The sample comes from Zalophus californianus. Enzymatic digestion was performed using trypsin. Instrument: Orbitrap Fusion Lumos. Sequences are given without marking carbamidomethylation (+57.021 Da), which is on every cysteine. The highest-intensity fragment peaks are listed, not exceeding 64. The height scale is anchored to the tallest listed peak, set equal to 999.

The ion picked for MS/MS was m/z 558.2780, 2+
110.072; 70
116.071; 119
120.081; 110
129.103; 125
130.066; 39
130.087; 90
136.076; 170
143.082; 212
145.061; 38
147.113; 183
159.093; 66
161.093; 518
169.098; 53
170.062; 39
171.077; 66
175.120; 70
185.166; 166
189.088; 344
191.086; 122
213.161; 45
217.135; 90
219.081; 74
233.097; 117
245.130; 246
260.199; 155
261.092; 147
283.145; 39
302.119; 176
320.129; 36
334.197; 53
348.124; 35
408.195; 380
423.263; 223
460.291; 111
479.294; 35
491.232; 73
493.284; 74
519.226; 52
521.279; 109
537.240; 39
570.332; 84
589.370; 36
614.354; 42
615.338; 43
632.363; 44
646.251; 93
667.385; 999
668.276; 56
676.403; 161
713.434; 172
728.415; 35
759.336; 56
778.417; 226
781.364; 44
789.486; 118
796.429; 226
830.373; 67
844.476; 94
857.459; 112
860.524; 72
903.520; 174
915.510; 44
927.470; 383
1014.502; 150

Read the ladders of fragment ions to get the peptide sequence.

Precursor neutral mass is 1114.541 Da (m/z 558.2780, charge state 2+).

y ladder (C-terminus first), start = water + proton (19.018):
y1 147.113: +128.095 = K
y2 260.199: +113.086 = L/I
y3 423.263: +163.064 = Y
y4 570.332: +147.069 = F
y5 667.385: +97.053 = P
y6 796.429: +129.044 = E
y7 927.470: +131.041 = M
y8 1014.502: +87.032 = S
Subtract the last y ion from the whole peptide (MH+): 101.05 = T

For the b series, read from the N-terminus and start from a proton (1.007):
b2 189.088: +188.081 = a gap (could be G + M, or S + T, in either order)
b3 320.129: +131.041 = M

The peptide TSMEPFYLK is the match, with a theoretical mass of 1114.537 Da. The ladders do not distinguish L from I.

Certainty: 0.99
Labelled peaks: y1 = 147.113 | y2 = 260.199 | y3 = 423.263 | y4 = 570.332 | y5 = 667.385 | y5^2 = 334.197 | y6 = 796.429 | y7 = 927.470 | y8 = 1014.502 | b2 = 189.088 | b3 = 320.129 | y1-18 = 129.103 | y1-17 = 130.087 | y6-18 = 778.417 | b2-18 = 171.077 | b3-18 = 302.119 | a2 = 161.093 | SM-28 internal = 191.086 | PF-28 internal = 217.135 | SM internal = 219.081 | ME-28 internal = 233.097 | PF internal = 245.130 | ME internal = 261.092 | SME internal = 348.124 | PFY internal = 408.195 | PFYL internal = 521.279 | EPFY internal = 537.240 | immonium F = 120.081 | immonium Y = 136.076